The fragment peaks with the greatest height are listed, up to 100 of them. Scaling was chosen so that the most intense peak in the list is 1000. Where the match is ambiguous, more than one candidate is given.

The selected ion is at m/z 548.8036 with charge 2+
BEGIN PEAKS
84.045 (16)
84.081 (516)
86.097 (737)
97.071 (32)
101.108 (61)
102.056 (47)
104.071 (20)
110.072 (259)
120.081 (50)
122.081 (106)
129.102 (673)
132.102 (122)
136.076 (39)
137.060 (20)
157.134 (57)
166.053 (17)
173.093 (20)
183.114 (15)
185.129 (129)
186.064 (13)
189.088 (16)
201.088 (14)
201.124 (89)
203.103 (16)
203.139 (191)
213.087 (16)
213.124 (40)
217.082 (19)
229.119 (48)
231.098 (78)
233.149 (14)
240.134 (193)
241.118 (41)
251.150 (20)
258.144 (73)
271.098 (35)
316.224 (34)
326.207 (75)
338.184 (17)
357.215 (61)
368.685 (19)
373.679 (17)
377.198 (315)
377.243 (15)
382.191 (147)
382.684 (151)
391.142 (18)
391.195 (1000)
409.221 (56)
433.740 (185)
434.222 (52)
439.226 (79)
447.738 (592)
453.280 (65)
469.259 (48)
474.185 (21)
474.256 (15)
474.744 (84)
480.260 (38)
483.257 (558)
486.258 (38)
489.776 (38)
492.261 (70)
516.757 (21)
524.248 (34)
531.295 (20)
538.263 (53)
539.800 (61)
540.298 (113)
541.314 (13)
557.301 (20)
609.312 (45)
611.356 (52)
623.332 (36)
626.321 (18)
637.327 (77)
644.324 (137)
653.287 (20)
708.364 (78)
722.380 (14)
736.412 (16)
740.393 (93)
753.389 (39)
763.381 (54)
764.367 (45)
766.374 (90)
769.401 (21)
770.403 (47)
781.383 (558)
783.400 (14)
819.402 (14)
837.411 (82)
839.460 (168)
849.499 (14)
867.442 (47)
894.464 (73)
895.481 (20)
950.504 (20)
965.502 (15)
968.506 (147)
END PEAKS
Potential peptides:
1. KEVEASHLAL (prob. 99%)
Modifications: none | Formula: C48H81N13O16 | Species: Homo sapiens | Neutral mass: 1095.593 Da | Residues whose order the peaks leave open: none
Assignments:
immonium E-H2O 84.045
immonium K-NH3 84.081
immonium L/I 86.097
a1 101.108
immonium E 102.056
immonium H 110.072
y1 132.102
EA-CO internal 173.093
y2-H2O 185.129
EA internal 201.088
EV-CO internal 201.124
y2 203.139
EV internal 229.119
b2-H2O 240.134
b2-NH3 241.118
HL internal 251.150
b2 258.144
y3 316.224
SHL internal 338.184
b3 357.215
b7-H2O^2 382.191
b7-NH3^2 382.684
b7^2 391.195
ASHL internal 409.221
b8-NH3^2 439.226
b8^2 447.738
y4 453.280
b9-H2O^2 474.256
b9-NH3^2 474.744
b9^2 483.257
b4 486.258
p-H2O^2 539.800
p-NH3^2 540.298
b5 557.301
y6 611.356
b6-H2O 626.321
b6 644.324
y7-H2O 722.380
y7 740.393
a7 753.389
b7-H2O 763.381
b7-NH3 764.367
b7 781.383
y8 839.460
b8 894.464
y9-H2O 950.504
b9 965.502
y9 968.506

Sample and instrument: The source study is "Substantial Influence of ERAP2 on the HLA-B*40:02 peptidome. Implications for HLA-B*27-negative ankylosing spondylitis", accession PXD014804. The sample under study is from Homo sapiens. Experimental condition: strain: HMy2.C1R transfected with HLA-B*40:02; material: B lymphoblastoid cells; extract: HLA class I-bound peptides (W6/32 immunoaffinity, acid elution). Digestion protocol: none (no protease). Run on Q Exactive, fragmented with HCD.